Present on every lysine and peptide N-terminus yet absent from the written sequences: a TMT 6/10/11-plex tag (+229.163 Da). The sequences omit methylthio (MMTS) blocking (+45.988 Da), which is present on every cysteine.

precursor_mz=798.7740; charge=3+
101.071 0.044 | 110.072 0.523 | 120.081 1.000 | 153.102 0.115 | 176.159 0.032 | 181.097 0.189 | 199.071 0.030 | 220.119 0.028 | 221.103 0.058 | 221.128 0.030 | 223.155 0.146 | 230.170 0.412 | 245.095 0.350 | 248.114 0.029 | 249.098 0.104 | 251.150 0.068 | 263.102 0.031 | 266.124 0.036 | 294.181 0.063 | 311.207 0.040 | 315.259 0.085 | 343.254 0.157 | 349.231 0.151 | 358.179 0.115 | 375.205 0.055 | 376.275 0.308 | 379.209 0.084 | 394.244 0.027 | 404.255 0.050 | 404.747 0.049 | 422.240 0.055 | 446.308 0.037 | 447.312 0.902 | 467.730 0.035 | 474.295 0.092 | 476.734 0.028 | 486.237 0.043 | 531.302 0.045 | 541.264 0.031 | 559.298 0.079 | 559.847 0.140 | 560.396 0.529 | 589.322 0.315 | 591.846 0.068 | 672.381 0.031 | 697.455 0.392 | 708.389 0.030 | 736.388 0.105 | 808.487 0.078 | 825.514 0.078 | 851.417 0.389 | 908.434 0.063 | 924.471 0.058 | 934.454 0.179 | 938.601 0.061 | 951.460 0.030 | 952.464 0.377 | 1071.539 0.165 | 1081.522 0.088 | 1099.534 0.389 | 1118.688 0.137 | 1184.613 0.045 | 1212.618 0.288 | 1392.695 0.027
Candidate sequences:
1. LMDFDTFLPM[Oxidation]LQHIAK [0.99]
Modifications: oxidation on M10; Elemental formula: C105[13C]8H178N22[15N]2O28S2; Calculated monoisotopic mass: 2393.2893 Da; Intensity explained: 86%; Bond coverage: 14 of 15; Protein's organism: Oryctolagus cuniculus; Neutral mass: 2393.300 Da; Stretches of unproven order: P9-M10
Peak assignments:
| m/z | ion |
|---|---|
| 101.071 | Q immonium |
| 110.072 | H immonium |
| 120.081 | F immonium |
| 223.155 | HI-CO internal |
| 230.170 | intact tag |
| 245.095 | PM[Oxidation] internal |
| 251.150 | HI internal |
| 263.102 | DF internal |
| 266.124 | QH internal |
| 315.259 | a1 |
| 343.254 | b1 |
| 349.231 | y4^2 |
| 358.179 | LPM[Oxidation] internal |
| 376.275 | y1 |
| 379.209 | LQH internal |
| 404.747 | y5-NH3^2 |
| 447.312 | y2 |
| 474.295 | b2 |
| 486.237 | PM[Oxidation]LQ internal |
| 559.847 | y8-CH4SO^2 |
| 560.396 | y3 |
| 589.322 | b3 |
| 591.846 | y8^2 |
| 697.455 | y4 |
| 736.388 | b4 |
| 808.487 | y5-NH3 |
| 825.514 | y5 |
| 851.417 | b5 |
| 924.471 | a6 |
| 934.454 | b6-H2O |
| 938.601 | y6 |
| 952.464 | b6 |
| 1071.539 | a7 |
| 1081.522 | b7-H2O |
| 1099.534 | b7 |
| 1118.688 | y8-CH4SO |
| 1184.613 | a8 |
| 1212.618 | b8 |

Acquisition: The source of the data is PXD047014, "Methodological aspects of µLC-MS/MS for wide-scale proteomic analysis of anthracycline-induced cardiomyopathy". Species: Oryctolagus cuniculus. Conditions of this sample: strain: New Zealand White; material: left ventricular myocardium; tmt channels: daunorubicin-treated and saline control, 3 animals each. Proteolysis was carried out with trypsin. Spectra from Q Exactive, fragmentation method HCD.